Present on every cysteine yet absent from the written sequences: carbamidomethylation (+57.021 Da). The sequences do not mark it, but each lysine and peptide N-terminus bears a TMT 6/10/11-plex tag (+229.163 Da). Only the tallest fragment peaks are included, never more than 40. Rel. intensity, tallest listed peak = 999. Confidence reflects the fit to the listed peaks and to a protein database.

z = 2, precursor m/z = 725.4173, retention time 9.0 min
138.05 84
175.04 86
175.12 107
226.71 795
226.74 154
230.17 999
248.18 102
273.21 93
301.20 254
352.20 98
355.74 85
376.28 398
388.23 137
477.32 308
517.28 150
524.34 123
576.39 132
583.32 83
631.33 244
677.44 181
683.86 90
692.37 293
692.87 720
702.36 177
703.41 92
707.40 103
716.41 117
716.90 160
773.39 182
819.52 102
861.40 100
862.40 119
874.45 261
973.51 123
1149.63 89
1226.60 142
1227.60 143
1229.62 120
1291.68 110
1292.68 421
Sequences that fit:
- ASENAATVTK: very strong
Modifications: only the fixed ones; Calculated monoisotopic mass: 1448.8241 Da; Precursor error: -2.8 ppm; Explained intensity: 50%; Order not shown by the fragments: none
Labelled peaks:
138.05 84 ?
175.04 86 ?
175.12 107 ?
226.71 795 ?
226.74 154 ?
230.17 999 intact tag
248.18 102 ?
273.21 93 a1+
301.20 254 b1+
352.20 98 ?
355.74 85 ?
376.28 398 y1+
388.23 137 b2+
477.32 308 y2+
517.28 150 b3+
524.34 123 ?
576.39 132 y3+
583.32 83 ?
631.33 244 b4+
677.44 181 y4+
683.86 90 ?
692.37 293 ?
692.87 720 ?
702.36 177 b5+
703.41 92 ?
707.40 103 ?
716.41 117 precursor-H2O++
716.90 160 precursor-NH3++
773.39 182 b6+
819.52 102 y6+
861.40 100 ?
862.40 119 ?
874.45 261 b7+
973.51 123 b8+
1149.63 89 y9+
1226.60 142 ?
1227.60 143 ?
1229.62 120 ?
1291.68 110 ?
1292.68 421 ?

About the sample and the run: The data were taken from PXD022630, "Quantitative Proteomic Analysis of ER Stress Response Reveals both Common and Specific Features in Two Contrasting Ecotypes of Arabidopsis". Species sampled: Arabidopsis thaliana. Experimental condition: material: whole seedlings. The proteins had been digested by trypsin. The spectra come from Q Exactive, and fragmentation was by HCD.